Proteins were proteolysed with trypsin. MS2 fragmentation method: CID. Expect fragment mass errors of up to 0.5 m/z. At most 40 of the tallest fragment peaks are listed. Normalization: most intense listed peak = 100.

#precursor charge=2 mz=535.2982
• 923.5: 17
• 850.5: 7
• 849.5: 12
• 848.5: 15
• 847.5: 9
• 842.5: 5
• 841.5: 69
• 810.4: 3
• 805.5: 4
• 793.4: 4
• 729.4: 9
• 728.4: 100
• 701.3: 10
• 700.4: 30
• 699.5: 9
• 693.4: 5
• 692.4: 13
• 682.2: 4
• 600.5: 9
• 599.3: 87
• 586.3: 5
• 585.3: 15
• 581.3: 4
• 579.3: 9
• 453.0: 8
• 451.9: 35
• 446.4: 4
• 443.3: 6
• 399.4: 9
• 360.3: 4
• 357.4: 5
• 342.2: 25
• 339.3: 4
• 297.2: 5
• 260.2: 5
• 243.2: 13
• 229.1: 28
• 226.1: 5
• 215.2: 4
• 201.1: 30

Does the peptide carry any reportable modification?
No, none to report.

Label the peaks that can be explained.
201.1 is a2, 229.1 is b2, 243.2 is y2-17 or y4^2, 260.2 is y2, 342.2 is b3, 443.3 is a4, 581.3 is y5-18, 585.3 is b5, 586.3 is b5 13C, 599.3 is y5, 600.5 is y5 13C, 682.2 is b6, 728.4 is y6, 729.4 is y6 13C, 793.4 is b7-17, 810.4 is b7, 841.5 is y7, 842.5 is y7 13C, 923.5 is b8

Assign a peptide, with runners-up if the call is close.
DLLENPQLK, 99%

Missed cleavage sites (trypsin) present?
No missed cleavages.

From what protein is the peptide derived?
Uncharacterized protein (B9G79_11670, A0A1Z3N9Q2, Bdellovibrio bacteriovorus), residues 148 to 156.

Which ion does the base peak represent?
Ion: y6. m/z: 728.4. Corresponds to the last 6 residues (ENPQLK), charge 1+.